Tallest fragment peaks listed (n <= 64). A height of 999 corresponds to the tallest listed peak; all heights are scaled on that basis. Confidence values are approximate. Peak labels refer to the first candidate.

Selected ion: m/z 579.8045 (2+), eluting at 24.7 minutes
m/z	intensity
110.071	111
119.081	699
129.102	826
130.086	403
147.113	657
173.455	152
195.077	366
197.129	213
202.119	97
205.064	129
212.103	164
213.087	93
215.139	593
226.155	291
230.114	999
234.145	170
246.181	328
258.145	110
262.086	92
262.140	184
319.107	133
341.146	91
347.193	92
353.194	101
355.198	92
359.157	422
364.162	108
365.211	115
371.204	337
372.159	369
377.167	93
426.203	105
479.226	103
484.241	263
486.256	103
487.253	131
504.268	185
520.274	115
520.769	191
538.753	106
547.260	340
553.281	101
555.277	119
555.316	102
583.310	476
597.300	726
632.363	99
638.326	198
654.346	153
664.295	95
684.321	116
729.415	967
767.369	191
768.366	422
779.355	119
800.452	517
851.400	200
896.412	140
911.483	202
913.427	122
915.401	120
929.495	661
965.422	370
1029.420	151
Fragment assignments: 147.11 y1 | 246.18 y2 | 504.27 y4 | 632.36 y5 | 729.42 y6 | 365.21 y6^2 | 800.45 y7 | 929.50 y8 | 230.11 b2 | 359.16 b3 | 913.43 b8 | 129.10 y1-18 | 130.09 y1-17 | 486.26 y4-18 | 911.48 y8-18 | 520.27 y9-18^2 | 520.77 y9-17^2 | 212.10 b2-18 | 213.09 b2-17 | 341.15 b3-18 | 202.12 a2 | 226.16 int. PK | 258.15 int. KE | 355.20 int. PKE | 484.24 int. PKEE | 583.31 int. PKEEV
Putative peptide: TQEAPKEEVK
Match confidence: near certain, 99%
Modifications: none; Calculated monoisotopic mass: 1157.5928 Da; Precursor error: +1.4 ppm; Matched intensity: 52%; Backbone bonds with an ion: 7 of 9; Protein match: Phosphoenolpyruvate-dependent sugar phosphotransferase system, EIIA 2 (fruA, D5RB98); Residues: 153-162; Organism: Fusobacterium nucleatum; Order not shown by the fragments: T1-Q2

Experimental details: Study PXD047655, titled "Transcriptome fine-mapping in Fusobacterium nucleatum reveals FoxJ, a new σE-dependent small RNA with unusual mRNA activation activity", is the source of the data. Organism: Fusobacterium nucleatum subsp. nucleatum ATCC 23726. The sample: strain: ATCC 23726; material: cells; genome: NZ_CP028109.1. The digestion used trypsin. Instrument = Orbitrap Fusion; fragmentation = HCD.